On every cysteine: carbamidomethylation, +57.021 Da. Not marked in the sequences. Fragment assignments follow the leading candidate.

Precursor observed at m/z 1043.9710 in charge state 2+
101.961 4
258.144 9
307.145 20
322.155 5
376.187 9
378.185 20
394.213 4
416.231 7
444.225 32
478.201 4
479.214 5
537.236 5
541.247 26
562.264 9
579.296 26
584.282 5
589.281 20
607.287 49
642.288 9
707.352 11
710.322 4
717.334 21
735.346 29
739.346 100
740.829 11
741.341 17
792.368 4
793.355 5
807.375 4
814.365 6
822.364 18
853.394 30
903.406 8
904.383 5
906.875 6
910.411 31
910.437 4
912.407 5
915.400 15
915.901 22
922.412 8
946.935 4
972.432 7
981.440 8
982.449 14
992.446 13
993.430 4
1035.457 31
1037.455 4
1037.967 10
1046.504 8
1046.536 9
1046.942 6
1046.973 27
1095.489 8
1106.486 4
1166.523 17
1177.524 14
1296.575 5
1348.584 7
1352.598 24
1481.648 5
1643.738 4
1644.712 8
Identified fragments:
307.15 y2
378.19 y3
541.25 y4
642.29 y5
739.35 y6
853.39 y7
910.41 y8
981.44 y9
1095.49 y10
1166.52 y11
1352.60 y13
740.83 y14++
1643.74 y15
822.36 y15++
915.40 y16++
258.14 b3
444.23 b4
607.29 b5
735.35 b6
792.37 b7
992.45 b9
1106.49 b10
1177.52 b11
1348.58 b13
906.88 y16-NH3++
589.28 b5-H2O
717.33 b6-H2O
903.41 b8-H2O
904.38 b8-NH3
416.23 a4
579.30 a5
707.35 a6
1035.46 precursor-NH3++
915.90 y16++ 13C
Potential peptides:
1. GSIWYQGEANAGNPTYACK (confident, 99%)
Modified residues: only the fixed ones | Elemental formula: C91H131N25O30S | Error: +2.9 ppm | Bond coverage: 15 of 18 | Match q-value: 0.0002 | Precursor neutral mass: 2085.927 Da | Stretches of unproven order: G1-I3, C18-K19

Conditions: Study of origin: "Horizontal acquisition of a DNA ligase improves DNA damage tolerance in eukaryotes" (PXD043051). The sample originates from Adineta vaga. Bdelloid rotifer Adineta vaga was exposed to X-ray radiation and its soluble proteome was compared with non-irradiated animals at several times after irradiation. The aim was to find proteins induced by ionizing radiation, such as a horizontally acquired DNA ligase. Sample conditions: material: whole animal soluble protein extract. The proteins were cleaved with trypsin. Data acquired on timsTOF Pro.